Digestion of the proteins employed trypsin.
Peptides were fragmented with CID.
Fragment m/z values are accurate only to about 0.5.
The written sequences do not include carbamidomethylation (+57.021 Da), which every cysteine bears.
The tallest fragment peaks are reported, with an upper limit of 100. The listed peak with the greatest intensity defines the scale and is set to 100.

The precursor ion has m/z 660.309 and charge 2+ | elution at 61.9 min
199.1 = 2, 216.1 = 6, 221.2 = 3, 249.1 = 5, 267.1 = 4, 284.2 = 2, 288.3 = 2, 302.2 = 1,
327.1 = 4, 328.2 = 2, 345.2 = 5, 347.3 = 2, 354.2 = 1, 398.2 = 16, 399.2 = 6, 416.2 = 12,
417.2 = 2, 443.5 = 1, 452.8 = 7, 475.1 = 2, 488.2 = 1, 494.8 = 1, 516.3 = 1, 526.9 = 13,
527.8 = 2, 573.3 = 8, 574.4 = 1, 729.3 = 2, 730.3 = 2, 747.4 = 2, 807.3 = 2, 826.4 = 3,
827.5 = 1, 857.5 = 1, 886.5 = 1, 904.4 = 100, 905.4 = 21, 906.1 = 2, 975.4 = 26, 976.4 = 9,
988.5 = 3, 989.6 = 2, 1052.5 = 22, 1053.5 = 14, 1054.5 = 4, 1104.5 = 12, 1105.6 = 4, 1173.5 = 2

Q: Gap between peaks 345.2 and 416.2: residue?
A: The separation is 71.0, consistent with alanine (A) at residue mass 71.0.

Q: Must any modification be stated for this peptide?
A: None.

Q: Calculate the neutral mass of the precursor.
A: 1318.603 Da = 2 × (m/z − 1.00728).

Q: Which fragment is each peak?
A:
| m/z | ion |
|---|---|
| 199.1 | b2-NH3+ |
| 216.1 | b2+ |
| 327.1 | b3-H2O+ |
| 345.2 | b3+ |
| 398.2 | b4-H2O+ |
| 416.2 | b4+ |
| 417.2 | b4+ 13C |
| 452.8 | y8++ |
| 573.3 | y5+ |
| 574.4 | y5+ 13C |
| 807.3 | y7+ |
| 826.4 | b8-H2O+ |
| 827.5 | b8-H2O+ 13C |
| 904.4 | y8+ |
| 905.4 | y8+ 13C |
| 975.4 | y9+ |
| 976.4 | y9+ 13C |
| 1104.5 | y10+ |
| 1105.6 | y10+ 13C |
| 1173.5 | b11+ |

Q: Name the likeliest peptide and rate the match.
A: NTEAPFSPEAEK 0.99